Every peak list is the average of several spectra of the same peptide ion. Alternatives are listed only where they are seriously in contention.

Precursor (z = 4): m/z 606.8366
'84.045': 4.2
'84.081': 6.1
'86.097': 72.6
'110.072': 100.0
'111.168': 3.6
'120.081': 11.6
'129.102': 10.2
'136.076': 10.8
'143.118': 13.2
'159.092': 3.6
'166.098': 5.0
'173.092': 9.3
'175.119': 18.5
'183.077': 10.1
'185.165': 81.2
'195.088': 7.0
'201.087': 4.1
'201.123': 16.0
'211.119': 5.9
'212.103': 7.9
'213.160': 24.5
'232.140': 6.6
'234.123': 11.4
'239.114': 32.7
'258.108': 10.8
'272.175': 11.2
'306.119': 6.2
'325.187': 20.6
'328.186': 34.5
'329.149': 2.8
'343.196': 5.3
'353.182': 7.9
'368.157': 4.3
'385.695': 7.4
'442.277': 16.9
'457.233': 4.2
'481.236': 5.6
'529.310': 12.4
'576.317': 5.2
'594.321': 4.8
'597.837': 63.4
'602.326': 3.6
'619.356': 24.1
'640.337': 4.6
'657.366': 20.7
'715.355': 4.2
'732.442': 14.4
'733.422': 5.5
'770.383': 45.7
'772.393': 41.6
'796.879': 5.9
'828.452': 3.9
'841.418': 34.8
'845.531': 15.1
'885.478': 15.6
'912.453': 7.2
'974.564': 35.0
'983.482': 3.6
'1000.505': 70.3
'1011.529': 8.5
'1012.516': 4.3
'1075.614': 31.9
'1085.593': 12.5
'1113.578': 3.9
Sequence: TADALN[Deamidated]KLN[Deamidated]LRHTEILPLYAR
Reliability: highly likely
Mods: deamidation on N6 and deamidation on N9; Share of listed intensity explained: 35%; Cleavages seen: 9 of 20
Peak identities: 110.072: immonium H, 86.097: immonium L/I, 974.564: y8+, 1075.614: y9+, 619.356: y5+, 175.119: y1+, 845.531: y7+, 732.442: y6+, 529.310: y9-H2O++, 258.108: int(ADA), 136.076: immonium Y, 173.092: b2+, 84.081: immonium K-NH3, 481.236: int(HTEI), 368.157: int(HTE), 715.355: b7+, 84.045: immonium E-H2O, 828.452: b8+, 602.326: precursor-H2O++++

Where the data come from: Sample source (organism): Escherichia coli. The method of fragmentation was HCD.